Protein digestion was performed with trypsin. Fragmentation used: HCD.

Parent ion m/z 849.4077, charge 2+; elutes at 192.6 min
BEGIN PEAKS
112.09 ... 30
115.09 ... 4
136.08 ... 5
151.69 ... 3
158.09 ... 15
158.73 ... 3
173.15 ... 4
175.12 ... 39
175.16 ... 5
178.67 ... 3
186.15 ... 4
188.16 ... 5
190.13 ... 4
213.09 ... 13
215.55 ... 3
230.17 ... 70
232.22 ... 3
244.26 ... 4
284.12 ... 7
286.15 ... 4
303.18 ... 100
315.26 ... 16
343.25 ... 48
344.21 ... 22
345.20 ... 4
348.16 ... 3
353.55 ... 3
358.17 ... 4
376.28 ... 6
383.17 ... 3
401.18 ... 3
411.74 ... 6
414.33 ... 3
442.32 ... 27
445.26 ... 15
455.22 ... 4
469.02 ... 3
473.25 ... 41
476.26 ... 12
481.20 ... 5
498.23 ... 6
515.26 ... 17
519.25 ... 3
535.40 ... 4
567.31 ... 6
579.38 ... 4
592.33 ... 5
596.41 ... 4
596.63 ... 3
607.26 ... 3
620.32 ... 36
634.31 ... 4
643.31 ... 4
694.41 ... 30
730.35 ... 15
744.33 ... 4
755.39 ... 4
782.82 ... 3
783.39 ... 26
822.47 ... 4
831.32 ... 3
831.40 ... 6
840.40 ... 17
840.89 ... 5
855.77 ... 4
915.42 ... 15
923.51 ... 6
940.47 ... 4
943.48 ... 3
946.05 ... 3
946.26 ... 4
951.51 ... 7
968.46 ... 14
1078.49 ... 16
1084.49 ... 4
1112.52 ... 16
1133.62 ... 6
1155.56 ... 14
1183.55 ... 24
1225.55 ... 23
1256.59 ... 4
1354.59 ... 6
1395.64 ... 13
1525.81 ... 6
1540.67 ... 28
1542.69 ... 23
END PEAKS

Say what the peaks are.
imm R-NH3 (112.09) | imm Y (136.08) | y1-NH3 (158.09) | y1 (175.12) | int. PD (213.09) | whole tag (230.17) | int. APD (284.12) | y3-NH3 (286.15) | y3 (303.18) | b1 (344.21) | y4-NH3 (401.18) | a2 (445.26) | b2 (473.25) | y5-NH3 (498.23) | y5 (515.26) | a3 (592.33) | b3 (620.32) | y7 (643.31) | y8 (730.35) | a4 (755.39) | b4 (783.39) | b5 (840.40) | p-NH3(2+) (840.89) | y10 (915.42) | a6 (940.47) | b6 (968.46) | y11 (1078.49) | b8 (1112.52) | a9 (1155.56) | b9 (1183.55) | y12 (1225.55) | y13 (1354.59) | b11 (1395.64)

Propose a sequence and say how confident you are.
1. (+229.16)-NEFYGQSGAPDAGR - almost certain

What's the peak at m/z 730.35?
The ion observed at m/z 730.35 is y8. It represents the last 8 residues (SGAPDAGR), charge 1+.

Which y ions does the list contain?
y1, y3, y5, y7, y8, y10, y11, y12 and y13.